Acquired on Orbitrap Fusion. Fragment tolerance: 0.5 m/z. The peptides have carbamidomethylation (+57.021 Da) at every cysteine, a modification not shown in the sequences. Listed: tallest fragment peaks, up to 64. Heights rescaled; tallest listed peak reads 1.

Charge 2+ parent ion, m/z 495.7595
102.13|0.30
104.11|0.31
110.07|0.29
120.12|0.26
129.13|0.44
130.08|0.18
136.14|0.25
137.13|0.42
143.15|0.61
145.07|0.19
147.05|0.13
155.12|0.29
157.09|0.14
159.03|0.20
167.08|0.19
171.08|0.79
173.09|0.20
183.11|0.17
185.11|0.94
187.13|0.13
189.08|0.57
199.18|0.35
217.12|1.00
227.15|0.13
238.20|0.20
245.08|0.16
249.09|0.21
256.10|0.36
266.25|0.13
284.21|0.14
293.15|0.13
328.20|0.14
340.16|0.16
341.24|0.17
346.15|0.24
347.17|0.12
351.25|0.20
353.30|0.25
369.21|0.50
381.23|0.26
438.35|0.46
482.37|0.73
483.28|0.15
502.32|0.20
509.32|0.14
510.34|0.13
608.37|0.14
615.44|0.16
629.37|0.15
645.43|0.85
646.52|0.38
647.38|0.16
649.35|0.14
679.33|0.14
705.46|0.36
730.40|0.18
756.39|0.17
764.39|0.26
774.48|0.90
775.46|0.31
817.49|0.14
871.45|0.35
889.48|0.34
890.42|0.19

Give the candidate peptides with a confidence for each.
TDEYLLAR[+10.0083] (99%)

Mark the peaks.
imm Y = 136.14; y1-18 = 167.08; y1 = 185.11; a2 = 189.08; b2-18 = 199.18; b2 = 217.12; y2-18 = 238.20; y2 = 256.10; b3-18 = 328.20; b3 = 346.15; y3-18 = 351.25; y3 = 369.21; y4 = 482.37; y4 M+1 = 483.28; b4 = 509.32; y5 = 645.43; y5 M+1 = 646.52; y6 = 774.48; y6 M+1 = 775.46; y7 = 889.48; y7 M+1 = 890.42